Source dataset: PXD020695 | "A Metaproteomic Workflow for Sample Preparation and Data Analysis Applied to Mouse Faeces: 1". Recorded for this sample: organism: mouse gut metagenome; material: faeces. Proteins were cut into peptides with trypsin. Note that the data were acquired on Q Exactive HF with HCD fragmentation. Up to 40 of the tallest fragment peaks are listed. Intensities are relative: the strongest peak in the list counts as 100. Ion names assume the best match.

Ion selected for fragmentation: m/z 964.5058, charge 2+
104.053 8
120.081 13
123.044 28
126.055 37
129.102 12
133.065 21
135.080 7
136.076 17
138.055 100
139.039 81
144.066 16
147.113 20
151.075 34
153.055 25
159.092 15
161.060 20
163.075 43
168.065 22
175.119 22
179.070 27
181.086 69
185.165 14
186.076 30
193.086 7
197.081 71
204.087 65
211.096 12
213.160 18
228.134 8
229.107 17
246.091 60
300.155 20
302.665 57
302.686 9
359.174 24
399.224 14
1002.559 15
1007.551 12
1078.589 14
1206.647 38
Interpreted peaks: {"147.113": "y1 +K", "1007.551": "y9", "1078.589": "y10 +A", "1206.647": "y12 +GA", "246.091": "b2 +MN", "359.174": "b3 +I", "129.102": "y1-H2O", "104.053": "imm M", "136.076": "imm Y"}
Matches:
1) MNIYTVGAATQGLANYLK | 90%
Monoisotopic mass: 1926.9873 Da
Mass error: +5.0 ppm
Matched intensity: 18%
Bonds covered: 6 of 17
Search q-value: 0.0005